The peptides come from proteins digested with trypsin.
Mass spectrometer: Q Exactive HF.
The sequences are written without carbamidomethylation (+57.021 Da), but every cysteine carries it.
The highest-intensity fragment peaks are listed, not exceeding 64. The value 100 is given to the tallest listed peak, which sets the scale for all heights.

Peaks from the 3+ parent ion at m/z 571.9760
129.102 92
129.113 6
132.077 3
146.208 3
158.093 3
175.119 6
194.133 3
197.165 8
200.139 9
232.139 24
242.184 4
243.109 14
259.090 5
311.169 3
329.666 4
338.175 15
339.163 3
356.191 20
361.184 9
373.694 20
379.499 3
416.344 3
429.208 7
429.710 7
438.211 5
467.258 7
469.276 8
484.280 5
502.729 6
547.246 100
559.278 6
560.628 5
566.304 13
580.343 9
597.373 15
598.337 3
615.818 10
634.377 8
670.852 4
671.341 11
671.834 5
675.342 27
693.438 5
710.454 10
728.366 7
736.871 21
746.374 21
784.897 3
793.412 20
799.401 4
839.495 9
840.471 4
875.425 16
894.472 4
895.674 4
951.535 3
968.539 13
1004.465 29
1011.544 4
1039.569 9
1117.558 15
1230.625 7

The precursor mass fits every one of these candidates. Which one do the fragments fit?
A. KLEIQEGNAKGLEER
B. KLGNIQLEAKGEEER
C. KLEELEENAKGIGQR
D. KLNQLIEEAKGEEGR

D, that is, KLNQLIEEAKGEEGR. Matched ions (b and y): 6 for A, 5 for B, 4 for C and 25 for D.

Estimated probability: 99%
Marked peaks: 175.119 -> y1 | 232.139 -> y2 | 361.184 -> y3 | 547.246 -> y5 | 675.342 -> y6 | 338.175 -> y6++ | 746.374 -> y7 | 373.694 -> y7++ | 875.425 -> y8 | 438.211 -> y8++ | 1004.465 -> y9 | 502.729 -> y9++ | 1117.558 -> y10 | 559.278 -> y10++ | 1230.625 -> y11 | 615.818 -> y11++ | 736.871 -> y13++ | 793.412 -> y14++ | 242.184 -> b2 | 484.280 -> b4 | 597.373 -> b5 | 710.454 -> b6 | 839.495 -> b7 | 968.539 -> b8 | 1039.569 -> b9 | 158.093 -> y1-NH3 | 329.666 -> y6-NH3++ | 728.366 -> y7-H2O | 429.208 -> y8-H2O++ | 670.852 -> y12-H2O++ | 671.341 -> y12-NH3++ | 784.897 -> y14-NH3++ | 467.258 -> b4-NH3 | 580.343 -> b5-NH3 | 693.438 -> b6-NH3 | 566.304 -> prec-NH3+++ | 200.139 -> internal-AK | 243.109 -> internal-NQ | 259.090 -> internal-EE | 356.191 -> internal-LNQ | 469.276 -> internal-LNQL | 129.113 -> imm R | 429.710 -> y8-H2O++ 13C